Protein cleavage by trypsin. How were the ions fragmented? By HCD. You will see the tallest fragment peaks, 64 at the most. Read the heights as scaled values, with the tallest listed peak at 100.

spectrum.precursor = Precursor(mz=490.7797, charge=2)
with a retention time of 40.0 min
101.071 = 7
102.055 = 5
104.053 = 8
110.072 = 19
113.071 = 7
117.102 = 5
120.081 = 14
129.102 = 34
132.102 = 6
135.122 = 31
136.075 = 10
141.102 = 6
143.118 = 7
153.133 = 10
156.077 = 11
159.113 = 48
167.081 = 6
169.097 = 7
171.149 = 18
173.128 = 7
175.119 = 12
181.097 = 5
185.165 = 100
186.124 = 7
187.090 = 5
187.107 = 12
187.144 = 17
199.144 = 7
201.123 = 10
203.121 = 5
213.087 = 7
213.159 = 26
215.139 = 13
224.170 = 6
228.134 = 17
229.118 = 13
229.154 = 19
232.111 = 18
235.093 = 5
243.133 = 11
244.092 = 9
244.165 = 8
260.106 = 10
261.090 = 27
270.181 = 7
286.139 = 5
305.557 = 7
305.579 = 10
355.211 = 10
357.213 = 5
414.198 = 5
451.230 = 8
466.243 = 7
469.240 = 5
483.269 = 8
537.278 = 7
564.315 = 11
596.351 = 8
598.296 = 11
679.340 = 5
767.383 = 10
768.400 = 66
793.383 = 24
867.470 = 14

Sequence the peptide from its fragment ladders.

Given a precursor m/z of 490.7797 and a charge of 2+, the neutral mass equals 979.545 Da.

y series, reading in from the C-terminus, initial value water plus a proton (19.018):
y1 153.133: +134.115 = K(+6.02)
y2 224.170: +71.037 = A
y3 355.211: +131.041 = M
y4 483.269: +128.058 = Q
y5 598.296: +115.027 = D
y7 768.400: +170.104 = a gap that could be A + V, or G + L/I
y8 867.470: +99.070 = V
MH+ exceeds the last y ion by 113.08, corresponding to L/I

From a start of one proton (1.007), the b ions read from the N-terminal end:
b2 213.159: +212.152 = a gap that could be L/I + V
b3 270.181: +57.022 = G

The complement of y 598.296 lies 113.08 from b 270.181: L/I

IVGLDQMAK[Label:13C(6)], calculated mass 979.547 Da, is the peptide that was matched. Telling L from I takes more than these masses.

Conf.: 99%
Fragment annotation: imm. Q = 101.071, imm. M = 104.053, y1-H2O = 135.122, y1 = 153.133, a2 = 185.165, b2 = 213.159, y2 = 224.170, b3 = 270.181, int(GLD) = 286.139, y3 = 355.211, int(GLDQ) = 414.198, y4-NH3 = 466.243, y4 = 483.269, y5 = 598.296, y7 = 768.400, y8 = 867.470